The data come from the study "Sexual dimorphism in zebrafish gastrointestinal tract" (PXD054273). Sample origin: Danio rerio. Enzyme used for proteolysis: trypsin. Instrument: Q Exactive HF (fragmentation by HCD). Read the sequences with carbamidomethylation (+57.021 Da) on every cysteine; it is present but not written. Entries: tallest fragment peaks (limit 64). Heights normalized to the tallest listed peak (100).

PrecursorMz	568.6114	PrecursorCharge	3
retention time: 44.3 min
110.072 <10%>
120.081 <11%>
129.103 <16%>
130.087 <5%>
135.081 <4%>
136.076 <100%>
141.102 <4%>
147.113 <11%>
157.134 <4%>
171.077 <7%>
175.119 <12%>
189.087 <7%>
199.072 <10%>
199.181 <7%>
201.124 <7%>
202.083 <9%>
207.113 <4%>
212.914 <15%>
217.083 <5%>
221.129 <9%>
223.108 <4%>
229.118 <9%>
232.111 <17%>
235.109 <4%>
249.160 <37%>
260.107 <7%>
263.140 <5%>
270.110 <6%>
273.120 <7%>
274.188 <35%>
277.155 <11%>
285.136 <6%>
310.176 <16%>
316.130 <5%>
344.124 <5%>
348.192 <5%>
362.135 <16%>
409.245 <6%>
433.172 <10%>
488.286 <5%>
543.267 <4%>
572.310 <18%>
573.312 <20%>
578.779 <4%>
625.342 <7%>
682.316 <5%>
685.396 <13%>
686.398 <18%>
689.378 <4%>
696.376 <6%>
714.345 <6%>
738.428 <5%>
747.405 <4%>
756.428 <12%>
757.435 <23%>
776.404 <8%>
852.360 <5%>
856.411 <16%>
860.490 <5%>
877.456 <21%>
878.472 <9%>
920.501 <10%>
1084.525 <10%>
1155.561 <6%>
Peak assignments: H immonium = 110.072; Y immonium = 136.076; y1 = 175.119; a2 = 249.160; internal SNA = 273.120; y2 = 274.188; b2 = 277.155; y6 = 696.376; y13(2+) = 714.345; y7 = 856.411; y9 = 1084.525; y10 = 1155.561
Top candidate: LYSNAADICGHLDVR
Estimated confidence: 0.99
Runners-up: none
Mods: only the fixed ones | Formula: C72H114N22O24S | Precursor error: +1.6 ppm | Share of listed intensity explained: 36% | Cleavages seen: 7 of 14 | Protein's organism: Danio rerio | Precursor neutral mass: 1702.812 Da | Residues whose order the peaks leave open: L1-Y2, S3-A5, D7-I8, G10-D13
Looks chimeric with: ESYAIYVYK, charge 2, m/z 568.29; its peaks: y1 = 147.113; b2 = 217.083; y2 = 310.176; y3 = 409.245; y4 = 572.310; y5 = 685.396; y6 = 756.428